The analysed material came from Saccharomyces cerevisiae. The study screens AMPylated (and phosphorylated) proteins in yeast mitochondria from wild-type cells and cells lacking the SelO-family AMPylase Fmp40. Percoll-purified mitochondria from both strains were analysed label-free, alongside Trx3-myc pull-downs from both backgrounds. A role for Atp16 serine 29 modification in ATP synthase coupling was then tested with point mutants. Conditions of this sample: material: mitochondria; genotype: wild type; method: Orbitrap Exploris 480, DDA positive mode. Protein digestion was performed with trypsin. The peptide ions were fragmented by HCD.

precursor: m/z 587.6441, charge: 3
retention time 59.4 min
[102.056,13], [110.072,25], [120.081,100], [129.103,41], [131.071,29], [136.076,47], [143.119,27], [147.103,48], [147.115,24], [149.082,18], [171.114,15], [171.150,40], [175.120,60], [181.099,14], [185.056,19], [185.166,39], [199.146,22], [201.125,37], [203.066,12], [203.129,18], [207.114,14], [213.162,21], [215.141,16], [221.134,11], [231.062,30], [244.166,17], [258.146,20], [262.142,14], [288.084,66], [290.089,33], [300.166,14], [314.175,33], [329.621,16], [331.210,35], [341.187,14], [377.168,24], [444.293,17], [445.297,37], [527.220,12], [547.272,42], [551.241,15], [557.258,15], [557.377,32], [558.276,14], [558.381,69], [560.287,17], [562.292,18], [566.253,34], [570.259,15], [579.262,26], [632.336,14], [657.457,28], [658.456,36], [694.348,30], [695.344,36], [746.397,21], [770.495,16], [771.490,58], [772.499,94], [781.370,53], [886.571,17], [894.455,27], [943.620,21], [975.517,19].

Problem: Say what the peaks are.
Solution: 147.115 y1 +K | 262.142 y2 +D | 377.168 y3 +D | 547.272 y5 +GI | 694.348 y6 +F | 781.370 y7 +S | 894.455 y8 +L | 213.162 b2 +VI | 129.103 y1-H2O | 185.166 a2 | 341.187 PTAA internal | 102.056 E immonium | 120.081 F immonium

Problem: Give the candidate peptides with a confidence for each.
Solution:
1. VINEPTAAALSFGIDDK (0.99)